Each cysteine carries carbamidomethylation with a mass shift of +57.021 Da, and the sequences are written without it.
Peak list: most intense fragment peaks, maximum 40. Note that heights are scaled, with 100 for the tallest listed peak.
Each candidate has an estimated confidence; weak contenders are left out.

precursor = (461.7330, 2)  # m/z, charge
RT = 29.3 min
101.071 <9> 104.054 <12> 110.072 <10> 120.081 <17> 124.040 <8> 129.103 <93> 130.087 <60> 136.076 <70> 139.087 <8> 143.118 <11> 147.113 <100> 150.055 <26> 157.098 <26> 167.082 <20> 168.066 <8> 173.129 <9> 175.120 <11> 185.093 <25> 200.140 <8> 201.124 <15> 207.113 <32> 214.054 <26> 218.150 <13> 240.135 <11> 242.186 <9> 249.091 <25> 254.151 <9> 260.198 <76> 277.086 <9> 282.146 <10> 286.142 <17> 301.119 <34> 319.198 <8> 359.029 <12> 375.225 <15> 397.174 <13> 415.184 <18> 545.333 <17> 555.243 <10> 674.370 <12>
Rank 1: TM(ox)EGIDIK (prob. 0.99)
Calculated mass: 921.4477 Da
Mass error: +4.0 ppm
Intensity explained: 52%
Cleavages seen: 5 of 7
Protein: Arginine deiminase (arcA, A0AA87TEY8)
Residues: 121-128
Order taken from the database: T1-M2, G4-I5
Fragment annotation: 104.054 (M immonium); 129.103 (y1-H2O); 130.087 (y1-NH3); 147.113 (y1); 185.093 (b2-CH4SO); 242.186 (y2-H2O); 249.091 (b2); 260.198 (y2); 286.142 (int GID); 375.225 (y3); 415.184 (int EGID); 545.333 (y5); 674.370 (y6)

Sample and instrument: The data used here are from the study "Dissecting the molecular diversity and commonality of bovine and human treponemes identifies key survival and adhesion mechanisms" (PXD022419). Sample conditions: organism: Treponema sp. T19; material: cell pellet. The digesting enzyme was trypsin. MS/MS acquired on Q Exactive.